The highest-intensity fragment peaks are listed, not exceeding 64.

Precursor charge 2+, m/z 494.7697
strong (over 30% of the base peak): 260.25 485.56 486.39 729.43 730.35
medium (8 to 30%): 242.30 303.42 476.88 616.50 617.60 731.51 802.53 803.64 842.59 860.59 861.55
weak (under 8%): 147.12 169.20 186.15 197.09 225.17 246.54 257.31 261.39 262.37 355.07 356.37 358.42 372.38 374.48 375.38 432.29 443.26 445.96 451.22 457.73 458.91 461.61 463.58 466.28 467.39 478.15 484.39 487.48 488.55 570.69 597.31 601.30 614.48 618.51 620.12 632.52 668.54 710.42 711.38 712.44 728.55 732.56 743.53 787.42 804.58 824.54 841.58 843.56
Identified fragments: 147.12 is y1 +K, 260.25 is y2 +L, 375.38 is y3 +D, 617.60 is y5 +IE, 860.59 is y8 +GAD, 186.15 is b2 +KG, 257.31 is b3 +A, 372.38 is b4 +D, 485.56 is b5 +I, 614.48 is b6 +E, 729.43 is b7 +D, 842.59 is b8 +L, 242.30 is y2-H2O, 169.20 is b2-NH3, 712.44 is b7-NH3, 824.54 is b8-H2O, 618.51 is y5 13C, 730.35 is b7 13C, 861.55 is y8 13C
Call: KGADIEDLK (almost certain, 99%)
Modified residues: none
Elemental formula: C42H73N11O16
Share of listed intensity explained: 55%
Bonds covered: 8 of 8
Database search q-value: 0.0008
Precursor neutral mass: 987.525 Da

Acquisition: The study's record names Bathymodiolus thermophilus and Bathymodiolus azoricus. Conditions of this sample: material: gill tissue. The peptides come from proteins digested with trypsin. MS2 resolution: low (0.5 m/z tolerance).